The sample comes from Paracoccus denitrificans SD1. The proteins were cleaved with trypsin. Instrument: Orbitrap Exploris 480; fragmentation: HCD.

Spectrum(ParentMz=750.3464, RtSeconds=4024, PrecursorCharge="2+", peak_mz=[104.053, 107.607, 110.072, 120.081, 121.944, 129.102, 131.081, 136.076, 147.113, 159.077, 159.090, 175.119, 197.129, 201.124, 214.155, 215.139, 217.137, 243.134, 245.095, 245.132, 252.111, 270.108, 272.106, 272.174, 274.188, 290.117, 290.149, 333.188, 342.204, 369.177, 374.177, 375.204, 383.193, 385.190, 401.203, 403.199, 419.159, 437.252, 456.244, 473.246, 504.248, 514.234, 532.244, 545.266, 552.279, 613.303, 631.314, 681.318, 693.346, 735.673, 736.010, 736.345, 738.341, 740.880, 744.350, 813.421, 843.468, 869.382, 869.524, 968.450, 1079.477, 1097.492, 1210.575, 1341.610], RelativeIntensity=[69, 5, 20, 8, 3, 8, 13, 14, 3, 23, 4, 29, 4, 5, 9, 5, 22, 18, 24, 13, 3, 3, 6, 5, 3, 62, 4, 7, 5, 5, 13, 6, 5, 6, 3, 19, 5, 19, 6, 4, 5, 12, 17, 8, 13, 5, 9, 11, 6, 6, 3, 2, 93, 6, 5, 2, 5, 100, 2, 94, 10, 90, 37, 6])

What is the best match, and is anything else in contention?
SAMLEVMGEDYVR (secure, 99%)

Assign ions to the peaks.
{"y1": 175.119, "y2": 274.188, "y3": 437.252, "y4": 552.279, "y5": 681.318, "y6": 738.341, "y7": 869.382, "y8": 968.450, "y9": 1097.492, "y10": 1210.575, "y11": 1341.610, "b2": 159.077, "b3": 290.117, "b4": 403.199, "b5": 532.244, "b6": 631.314, "y9-H2O": 1079.477, "b3-H2O": 272.106, "b4-H2O": 385.190, "b5-H2O": 514.234, "b6-H2O": 613.303, "a2": 131.081, "a4": 375.204, "a5": 504.248, "int. LE-CO": 215.139, "int. ML-CO": 217.137, "int. LE": 243.134, "int. ML": 245.132, "int. LEV": 342.204, "int. MLE": 374.177, "int. MLEV": 473.246, "Imm-M": 104.053, "Imm-Y": 136.076}

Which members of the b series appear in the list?
b2, b3, b4, b5 and b6.

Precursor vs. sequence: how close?
Theory gives m/z 750.3471; the error is then -0.9 ppm.

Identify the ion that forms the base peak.
The annotation at m/z 869.382 is y7, which stands for the last 7 residues (MGEDYVR), charge 1+.